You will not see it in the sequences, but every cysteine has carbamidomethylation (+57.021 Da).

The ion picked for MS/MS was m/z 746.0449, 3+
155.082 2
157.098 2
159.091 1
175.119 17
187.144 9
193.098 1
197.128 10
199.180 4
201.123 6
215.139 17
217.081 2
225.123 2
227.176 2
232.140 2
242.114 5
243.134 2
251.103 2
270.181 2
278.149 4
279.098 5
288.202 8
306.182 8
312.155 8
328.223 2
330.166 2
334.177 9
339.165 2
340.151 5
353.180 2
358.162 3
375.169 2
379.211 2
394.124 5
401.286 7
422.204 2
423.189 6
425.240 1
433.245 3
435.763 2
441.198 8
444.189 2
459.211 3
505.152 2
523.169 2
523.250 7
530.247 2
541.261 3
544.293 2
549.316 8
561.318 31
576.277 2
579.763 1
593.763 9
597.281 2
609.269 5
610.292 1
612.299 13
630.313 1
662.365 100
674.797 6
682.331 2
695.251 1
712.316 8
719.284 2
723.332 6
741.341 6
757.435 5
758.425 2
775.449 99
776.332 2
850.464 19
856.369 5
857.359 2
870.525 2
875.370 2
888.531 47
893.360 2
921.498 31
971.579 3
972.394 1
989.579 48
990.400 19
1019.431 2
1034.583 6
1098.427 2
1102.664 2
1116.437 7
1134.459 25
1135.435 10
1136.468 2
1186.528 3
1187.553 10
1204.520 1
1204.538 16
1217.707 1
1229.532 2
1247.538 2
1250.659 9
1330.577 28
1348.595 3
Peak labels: int GP at 155.08 | y1 at 175.12 | int IT-CO at 187.14 | int IT-H2O at 197.13 | int LL-CO at 199.18 | int IT at 215.14 | int LL at 227.18 | b3 at 242.11 | int DY-CO at 251.10 | int DY at 279.10 | y2 at 288.20 | int DIT-H2O at 312.16 | int ITL at 328.22 | int DIT at 330.17 | b4 at 339.17 | int GPPT at 353.18 | int LTC at 375.17 | int DYD at 394.12 | y3 at 401.29 | b5-H2O at 422.20 | y7-H2O(2+) at 435.76 | int EDYD at 523.17 | b6-H2O at 523.25 | b6 at 541.26 | y4-NH3 at 544.29 | y4 at 561.32 | b7 at 612.30 | y5 at 662.37 | b8-H2O at 723.33 | b8 at 741.34 | y6-H2O at 757.44 | y6-NH3 at 758.43 | y6 at 775.45 | b9 at 856.37 | y7-H2O at 870.53 | y7 at 888.53 | y8-H2O at 971.58 | y8 at 989.58 | b10 at 1019.43 | y9 at 1102.66 | b11 at 1134.46 | b12-H2O at 1229.53 | b12 at 1247.54 | b13-H2O at 1330.58 | b13 at 1348.60
Possible peptides:
1. SGPPTTAEDYDITLLTCLLR [0.99]
Modified residues: only the fixed ones
Chemical formula: C97H158N24O34S
Calculated monoisotopic mass: 2235.1093 Da
Cleavages seen: 16 of 19
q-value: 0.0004
Precursor neutral mass: 2235.113 Da

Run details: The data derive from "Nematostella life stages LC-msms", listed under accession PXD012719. Source species: Nematostella vectensis. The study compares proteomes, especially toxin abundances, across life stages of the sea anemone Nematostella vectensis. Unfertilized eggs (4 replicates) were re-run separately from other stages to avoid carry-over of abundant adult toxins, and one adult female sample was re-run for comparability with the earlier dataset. enzyme=trypsin. The mass spectrometer used for acquisition was Q Exactive. The peak lists were processed by MaxQuant, which moves fragments of known charge to their 1+ m/z.